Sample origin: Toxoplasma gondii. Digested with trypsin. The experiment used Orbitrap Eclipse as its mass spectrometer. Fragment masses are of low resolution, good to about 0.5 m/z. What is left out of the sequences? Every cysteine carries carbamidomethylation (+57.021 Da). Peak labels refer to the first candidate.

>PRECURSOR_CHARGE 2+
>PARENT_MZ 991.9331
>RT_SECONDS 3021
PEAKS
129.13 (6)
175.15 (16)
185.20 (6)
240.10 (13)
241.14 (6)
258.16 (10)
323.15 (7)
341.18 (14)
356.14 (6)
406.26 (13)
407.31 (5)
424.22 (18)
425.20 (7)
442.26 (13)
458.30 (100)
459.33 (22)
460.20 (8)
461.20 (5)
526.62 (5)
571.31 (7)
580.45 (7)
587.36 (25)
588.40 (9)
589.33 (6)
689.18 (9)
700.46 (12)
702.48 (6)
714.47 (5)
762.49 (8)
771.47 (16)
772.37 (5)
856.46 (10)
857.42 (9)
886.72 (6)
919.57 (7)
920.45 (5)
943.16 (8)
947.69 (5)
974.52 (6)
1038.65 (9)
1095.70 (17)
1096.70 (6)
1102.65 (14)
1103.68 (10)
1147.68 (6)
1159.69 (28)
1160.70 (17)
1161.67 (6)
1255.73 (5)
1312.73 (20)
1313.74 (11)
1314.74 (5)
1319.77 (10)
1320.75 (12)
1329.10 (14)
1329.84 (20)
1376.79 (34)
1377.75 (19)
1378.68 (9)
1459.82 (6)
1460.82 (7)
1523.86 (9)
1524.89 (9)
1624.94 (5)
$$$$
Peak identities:
- 175.15: y1 +R
- 458.30: y4 +PAD
- 587.36: y5 +E
- 700.46: y6 +L
- 771.47: y7 +A
- 1102.65: y10 +PSM[+15.9949]
- 1159.69: y11 +G
- 580.45: y11^2
- 1319.77: y12 +C
- 1376.79: y13 +G
- 689.18: y13^2
- 1523.86: y14 +F
- 762.49: y14^2
- 258.16: b2 +EQ
- 571.31: y11-H2O^2
- 240.10: b2-H2O
- 341.18: b3-H2O
- 442.26: b4-H2O
- 459.33: y4 iso1
- 588.40: y5 iso1
- 772.37: y7 iso1
- 1103.68: y10 iso1
- 1160.70: y11 iso1
- 1377.75: y13 iso1
- 1524.89: y14 iso1
Ranking: {"EQTTFGCGPSM[+15.9949]ALEPADR": "99%"}
Elemental formula: C81H127N23O31S2; Intensity explained: 57%; Bonds covered: 11 of 17; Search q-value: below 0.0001; Source protein: SAG-related sequence SRS46 (SRS46, A0A125YUE4); Position in protein: 255-272; Measured neutral mass: 1981.852 Da; Order taken from the database: E1-Q2, P9-M11, P15-D17